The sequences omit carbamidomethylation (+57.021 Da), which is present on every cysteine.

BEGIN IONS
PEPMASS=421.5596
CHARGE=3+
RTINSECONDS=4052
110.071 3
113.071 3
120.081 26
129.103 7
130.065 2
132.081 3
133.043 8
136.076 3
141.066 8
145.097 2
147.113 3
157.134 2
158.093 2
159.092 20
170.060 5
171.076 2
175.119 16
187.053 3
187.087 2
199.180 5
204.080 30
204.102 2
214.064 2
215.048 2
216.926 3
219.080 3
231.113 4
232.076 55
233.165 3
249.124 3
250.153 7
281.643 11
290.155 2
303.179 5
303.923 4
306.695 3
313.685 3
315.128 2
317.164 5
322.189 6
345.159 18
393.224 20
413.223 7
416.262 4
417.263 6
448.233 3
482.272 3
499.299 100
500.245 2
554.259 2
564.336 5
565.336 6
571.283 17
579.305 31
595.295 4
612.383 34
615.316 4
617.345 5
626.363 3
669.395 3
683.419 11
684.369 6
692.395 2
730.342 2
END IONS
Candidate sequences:
1. KQGEGAIWAFR | 99%
PTMs: none
Formula: C58H87N17O15
Mass error: +0.2 ppm
Intensity explained: 29%
Backbone bonds with an ion: 6 of 10
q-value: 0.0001
Protein: E3 ubiquitin-protein ligase TRIM31 (Trim31, Q8R0K2)
Protein positions: 160-170
Taxon: Mus musculus
Measured neutral mass: 1261.657 Da
Residues the ladder does not order: K1-G5
Explained peaks: 175.119 y1 | 322.189 y2 | 393.224 y3 | 579.305 y4 | 290.155 y4(2+) | 692.395 y5 | 500.245 b5 | 571.283 b6 | 684.369 b7 | 158.093 y1-NH3 | 281.643 y4-NH3(2+) | 120.081 b2-H2O(2+) | 554.259 b6-NH3 | 315.128 QGE internal | 159.092 immonium W

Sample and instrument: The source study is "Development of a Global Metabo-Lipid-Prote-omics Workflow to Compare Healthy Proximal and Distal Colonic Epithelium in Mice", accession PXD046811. The sample was sourced from Mus musculus. Sample conditions: genotype: wild type; health: healthy. Proteolytic enzyme: trypsin. Instrument: Q Exactive HF-X, HCD.